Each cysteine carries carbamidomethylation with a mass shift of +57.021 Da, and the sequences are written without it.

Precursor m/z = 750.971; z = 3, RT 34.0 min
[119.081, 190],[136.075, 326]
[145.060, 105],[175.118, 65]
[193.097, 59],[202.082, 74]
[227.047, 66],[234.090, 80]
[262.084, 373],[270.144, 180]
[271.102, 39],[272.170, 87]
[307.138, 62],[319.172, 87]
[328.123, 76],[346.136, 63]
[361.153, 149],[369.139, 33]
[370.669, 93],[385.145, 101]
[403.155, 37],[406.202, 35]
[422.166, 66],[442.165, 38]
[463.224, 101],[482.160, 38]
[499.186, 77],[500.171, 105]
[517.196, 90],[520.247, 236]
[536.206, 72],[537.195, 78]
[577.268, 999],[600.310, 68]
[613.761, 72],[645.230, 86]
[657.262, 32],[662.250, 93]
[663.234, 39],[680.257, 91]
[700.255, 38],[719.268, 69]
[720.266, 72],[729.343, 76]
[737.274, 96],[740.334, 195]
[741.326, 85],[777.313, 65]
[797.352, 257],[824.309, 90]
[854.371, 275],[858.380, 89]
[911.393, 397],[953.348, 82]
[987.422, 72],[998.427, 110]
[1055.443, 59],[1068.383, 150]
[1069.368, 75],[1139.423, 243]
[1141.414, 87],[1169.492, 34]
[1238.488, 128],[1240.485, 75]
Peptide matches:
#1 SGGSGGNYGGGSGSGGGSGGGYGGGSGSR (prob. 0.99)
PTMs: none; Chemical formula: C85H127N33O40; Theoretical neutral mass: 2249.8918 Da; Bonds covered: 21 of 28; Species: Homo sapiens; Measured neutral mass: 2249.891 Da; Order not shown by the fragments: S1-G2, S4-G5, G10-S14, G27-S28
Ions assigned:
175.118: y1
319.172: y3
406.202: y4
463.224: y5
520.247: y6
577.268: y7
740.334: y8
370.669: y8 2+
797.352: y9
854.371: y10
911.393: y11
998.427: y12
1055.443: y13
1169.492: y15
145.060: b2
202.082: b3
346.136: b5
403.155: b6
517.196: b7
680.257: b8
737.274: b9
1139.423: b15
777.313: y21-H2O 2+
271.102: b4-H2O
328.123: b5-H2O
385.145: b6-H2O
499.186: b7-H2O
500.171: b7-NH3
662.250: b8-H2O
663.234: b8-NH3
719.268: b9-H2O
720.266: b9-NH3
136.075: imm(Y)

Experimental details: In terms of species, the sample is from Homo sapiens. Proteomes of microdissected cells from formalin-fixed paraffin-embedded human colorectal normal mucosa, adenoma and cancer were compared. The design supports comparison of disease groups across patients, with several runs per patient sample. MS/MS fragmentation: HCD.